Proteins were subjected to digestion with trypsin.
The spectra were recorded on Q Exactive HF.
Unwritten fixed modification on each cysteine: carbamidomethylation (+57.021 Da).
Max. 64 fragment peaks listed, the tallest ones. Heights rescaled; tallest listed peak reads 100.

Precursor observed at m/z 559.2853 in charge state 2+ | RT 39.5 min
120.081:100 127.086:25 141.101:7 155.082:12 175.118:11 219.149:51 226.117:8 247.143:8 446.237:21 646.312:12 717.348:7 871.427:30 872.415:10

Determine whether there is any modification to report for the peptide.
No, none to report.

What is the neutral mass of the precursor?
1116.556 Da, i.e. (m/z − 1.00728) × 2.

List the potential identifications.
  FVGPAAEAAER (99%)

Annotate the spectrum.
{"y1 +R": 175.118, "y4 +AAE": 446.237, "y6 +AE": 646.312, "y7 +A": 717.348, "y9 +GP": 871.427, "b2 +FV": 247.143, "a2": 219.149, "internal GP-CO": 127.086, "internal GP": 155.082, "internal GPA": 226.117, "F immonium": 120.081}

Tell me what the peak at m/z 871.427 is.
mz=871.427; ion=y9; description=the last 9 residues (GPAAEAAER), charge 1+

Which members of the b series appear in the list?
b2.

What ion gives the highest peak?
The peak at m/z 120.081 is F immonium: the immonium ion of phenylalanine.